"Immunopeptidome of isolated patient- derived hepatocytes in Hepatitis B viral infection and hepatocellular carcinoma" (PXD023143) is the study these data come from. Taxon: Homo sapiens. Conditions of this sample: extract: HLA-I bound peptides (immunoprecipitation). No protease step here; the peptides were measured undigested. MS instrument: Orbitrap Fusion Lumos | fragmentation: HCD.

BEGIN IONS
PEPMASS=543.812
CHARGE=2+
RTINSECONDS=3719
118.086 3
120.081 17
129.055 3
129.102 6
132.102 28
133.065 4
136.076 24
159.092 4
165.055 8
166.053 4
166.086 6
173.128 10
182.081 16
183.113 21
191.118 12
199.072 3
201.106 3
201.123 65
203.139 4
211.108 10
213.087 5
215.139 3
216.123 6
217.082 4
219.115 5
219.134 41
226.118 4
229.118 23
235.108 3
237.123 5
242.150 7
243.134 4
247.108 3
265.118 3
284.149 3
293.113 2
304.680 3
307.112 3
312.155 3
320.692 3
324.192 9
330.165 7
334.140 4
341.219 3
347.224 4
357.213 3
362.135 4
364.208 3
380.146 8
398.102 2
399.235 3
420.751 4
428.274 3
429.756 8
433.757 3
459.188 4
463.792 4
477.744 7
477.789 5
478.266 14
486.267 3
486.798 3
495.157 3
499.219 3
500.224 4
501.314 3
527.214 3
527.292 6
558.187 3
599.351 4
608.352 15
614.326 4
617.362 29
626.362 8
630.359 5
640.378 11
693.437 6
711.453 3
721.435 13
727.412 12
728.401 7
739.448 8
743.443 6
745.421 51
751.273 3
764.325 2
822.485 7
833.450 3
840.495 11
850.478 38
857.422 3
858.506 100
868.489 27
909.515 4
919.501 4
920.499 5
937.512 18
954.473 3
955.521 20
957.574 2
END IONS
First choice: EVLQRIESL (very high, 99%)
Calculated mass: 1085.6081 Da | Matched intensity: 65% | Backbone bonds with an ion: 8 of 8 | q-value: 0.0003 | Protein: DNA repair protein RAD51 homolog 2 (RAD51B, O15315) | Position in protein: 187-195 | Taxon: Homo sapiens | Precursor neutral mass: 1085.609 Da | Residues the ladder does not order: none
Fragment annotation: [(132.102, "y1"), (199.072, "internal ES-H2O"), (201.123, "a2"), (211.108, "b2-H2O"), (215.139, "internal IE-CO"), (217.082, "internal ES"), (219.134, "y2"), (229.118, "b2"), (242.150, "internal LQ"), (243.134, "internal IE"), (304.680, "b5-H2O 2+"), (324.192, "b3-H2O"), (330.165, "y3-H2O"), (341.219, "internal VLQ"), (364.208, "y6-H2O 2+"), (399.235, "internal RIE"), (420.751, "y7-H2O 2+"), (429.756, "y7 2+"), (478.266, "b8 2+"), (486.267, "internal RIES"), (527.292, "internal QRIE"), (599.351, "y5-H2O"), (608.352, "b5-H2O"), (617.362, "y5"), (626.362, "b5"), (711.453, "a6"), (721.435, "b6-H2O"), (727.412, "y6-H2O"), (728.401, "y6-NH3"), (739.448, "b6"), (745.421, "y6"), (840.495, "y7-H2O"), (850.478, "b7-H2O"), (858.506, "y7"), (868.489, "b7"), (937.512, "b8-H2O"), (955.521, "b8"), (957.574, "y8")]